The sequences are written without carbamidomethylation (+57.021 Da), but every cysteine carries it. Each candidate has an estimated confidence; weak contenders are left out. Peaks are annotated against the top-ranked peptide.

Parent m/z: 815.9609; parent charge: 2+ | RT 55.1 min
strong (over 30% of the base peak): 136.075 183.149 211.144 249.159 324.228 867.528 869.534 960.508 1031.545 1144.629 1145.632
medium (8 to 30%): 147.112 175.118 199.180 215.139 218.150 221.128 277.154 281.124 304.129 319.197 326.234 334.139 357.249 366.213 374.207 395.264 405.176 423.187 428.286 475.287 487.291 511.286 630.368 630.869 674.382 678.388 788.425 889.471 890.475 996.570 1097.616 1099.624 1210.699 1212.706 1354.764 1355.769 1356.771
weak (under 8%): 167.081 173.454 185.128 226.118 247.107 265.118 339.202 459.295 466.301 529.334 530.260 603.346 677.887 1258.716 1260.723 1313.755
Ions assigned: 147.112 y1 +K | 218.150 y2 +A | 319.197 y3 +T | 475.287 y5 +GV | 603.346 y6 +Q | 674.382 y7 +A | 788.425 y8 +N | 889.471 y9 +T | 960.508 y10 +A | 1031.545 y11 +A | 1144.629 y12 +L | 1354.764 y14 +PI | 677.887 y14++ | 277.154 b2 +YL | 374.207 b3 +P | 487.291 b4 +I | 249.159 a2 | 459.295 a4 | 324.228 int LPI | 395.264 int PILA | 466.301 int PILAA | 136.075 imm. Y | 890.475 y9 isotope | 1145.632 y12 isotope | 1355.769 y14 isotope | 1356.771 y14 2nd isotope
Putative IDs:
1) YLPILAATNAQGVTAK: 0.99
Modified residues: none; Chemical formula: C74H123N19O22; Calculated monoisotopic mass: 1629.9090 Da; Matched intensity: 48%; Neutral mass: 1629.907 Da

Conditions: enzyme=trypsin. Run on Orbitrap Fusion, fragmented with HCD.